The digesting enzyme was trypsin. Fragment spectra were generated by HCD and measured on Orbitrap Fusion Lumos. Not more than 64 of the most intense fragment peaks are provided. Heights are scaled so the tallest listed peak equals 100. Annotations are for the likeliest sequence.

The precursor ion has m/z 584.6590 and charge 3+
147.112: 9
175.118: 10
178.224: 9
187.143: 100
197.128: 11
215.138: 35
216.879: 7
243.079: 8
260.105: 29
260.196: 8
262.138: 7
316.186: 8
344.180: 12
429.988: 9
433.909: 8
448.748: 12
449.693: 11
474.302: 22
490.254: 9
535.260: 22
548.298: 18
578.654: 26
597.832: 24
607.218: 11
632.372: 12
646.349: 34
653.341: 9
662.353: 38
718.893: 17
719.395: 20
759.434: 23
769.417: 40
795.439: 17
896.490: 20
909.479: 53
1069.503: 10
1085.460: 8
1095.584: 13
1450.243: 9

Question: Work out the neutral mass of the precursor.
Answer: The neutral mass is 1750.955 Da, from (m/z − 1.00728) × 3.

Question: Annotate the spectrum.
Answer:
- a2, 187.143
- y14++, 769.417
- y12++, 662.353
- b2, 215.138
- y6, 646.349
- parent-H2O+++, 578.654
- y11++, 597.832
- y7, 759.434
- y4, 474.302
- y13++ 13C, 719.395
- y8, 896.490
- y10++, 548.298
- y13++, 718.893
- y10, 1095.584
- internal TLE, 344.180
- y8++, 448.748
- b2-H2O, 197.128
- y1, 175.118
- y12-H2O++, 653.341
- b3, 316.186

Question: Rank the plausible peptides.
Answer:
1. TLTLEVAQHLGDSLVR (99%)

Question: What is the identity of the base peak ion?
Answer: That peak, m/z 187.143, is a2: the first 2 residues (TL), charge 1+, minus CO.

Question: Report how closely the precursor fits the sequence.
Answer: Compared with the calculated m/z (584.6599), the error amounts to -1.5 ppm.

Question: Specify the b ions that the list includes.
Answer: b2 and b3.